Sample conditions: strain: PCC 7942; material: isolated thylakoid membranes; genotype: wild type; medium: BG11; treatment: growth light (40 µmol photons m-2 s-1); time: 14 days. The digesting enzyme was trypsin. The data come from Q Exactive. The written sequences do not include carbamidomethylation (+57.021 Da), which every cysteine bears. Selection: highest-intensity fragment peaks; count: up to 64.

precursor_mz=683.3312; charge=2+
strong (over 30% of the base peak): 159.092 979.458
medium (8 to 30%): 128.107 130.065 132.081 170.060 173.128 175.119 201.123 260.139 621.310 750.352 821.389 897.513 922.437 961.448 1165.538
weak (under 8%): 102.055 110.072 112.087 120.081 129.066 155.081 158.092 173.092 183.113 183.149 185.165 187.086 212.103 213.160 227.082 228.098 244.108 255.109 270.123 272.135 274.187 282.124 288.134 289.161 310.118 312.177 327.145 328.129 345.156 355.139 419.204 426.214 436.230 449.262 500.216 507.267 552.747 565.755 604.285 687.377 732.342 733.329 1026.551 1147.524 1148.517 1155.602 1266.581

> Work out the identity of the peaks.
- y1 +R, 175.12
- y2 +N, 289.16
- y3 +F, 436.23
- y4 +A, 507.27
- y5 +N, 621.31
- y6 +E, 750.35
- y7 +A, 821.39
- y8 +T, 922.44
- y9 +G, 979.46
- y10 +W, 1165.54
- y11 +T, 1266.58
- b2 +VT, 201.12
- y1-NH3, 158.09
- y2-NH3, 272.14
- y3-NH3, 419.20
- y5-NH3, 604.29
- y6-H2O, 732.34
- y6-NH3, 733.33
- y9-H2O, 961.45
- y10-H2O, 1147.52
- y10-NH3, 1148.52
- b2-H2O, 183.11
- b4-H2O, 426.21
- a2, 173.13
- internal TA-H2O, 155.08
- internal TA, 173.09
- internal WG, 244.11
- internal TW-CO, 260.14
- internal TW-H2O, 270.12
- internal TW, 288.13
- internal TWG-H2O, 327.15
- internal TWG, 345.16
- E immonium, 102.06
- R-NH3 immonium, 112.09
- F immonium, 120.08
- W immonium, 159.09

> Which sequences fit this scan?
* VTWGTAENAFNR (0.99)

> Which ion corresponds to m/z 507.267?
The peak at m/z 507.267 is the ion y4, which here means the last 4 residues (AFNR), charge 1+.